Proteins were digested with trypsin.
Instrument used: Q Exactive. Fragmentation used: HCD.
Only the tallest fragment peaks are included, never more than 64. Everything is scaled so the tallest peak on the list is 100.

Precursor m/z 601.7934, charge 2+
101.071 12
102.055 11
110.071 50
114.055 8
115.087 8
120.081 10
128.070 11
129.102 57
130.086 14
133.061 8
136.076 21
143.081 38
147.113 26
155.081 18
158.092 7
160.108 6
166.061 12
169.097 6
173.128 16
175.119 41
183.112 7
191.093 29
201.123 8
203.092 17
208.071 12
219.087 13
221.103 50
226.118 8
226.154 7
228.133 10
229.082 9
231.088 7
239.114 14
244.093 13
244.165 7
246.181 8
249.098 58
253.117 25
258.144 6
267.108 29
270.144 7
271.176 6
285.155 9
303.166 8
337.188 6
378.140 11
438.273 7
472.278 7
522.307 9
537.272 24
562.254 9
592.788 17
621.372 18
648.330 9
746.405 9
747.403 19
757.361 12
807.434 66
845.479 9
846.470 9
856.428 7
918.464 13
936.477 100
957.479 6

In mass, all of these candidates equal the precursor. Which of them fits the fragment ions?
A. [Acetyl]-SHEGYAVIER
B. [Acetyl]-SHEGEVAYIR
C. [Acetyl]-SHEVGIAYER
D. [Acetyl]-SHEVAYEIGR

Candidate B. Looking at matched b and y ions, we get 5 for A, 7 for B, 5 for C and 5 for D.

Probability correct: 0.90
Fragment assignments: 102.055 = a1; 110.071 = imm. H; 136.076 = imm. Y; 158.092 = y1-NH3; 175.119 = y1; 239.114 = a2; 249.098 = b2-H2O; 267.108 = b2; 271.176 = y2-NH3; 378.140 = b3-H2O; 522.307 = y4; 537.272 = y9++; 592.788 = parent-H2O++; 621.372 = y5; 807.434 = y7; 918.464 = y8-H2O; 936.477 = y8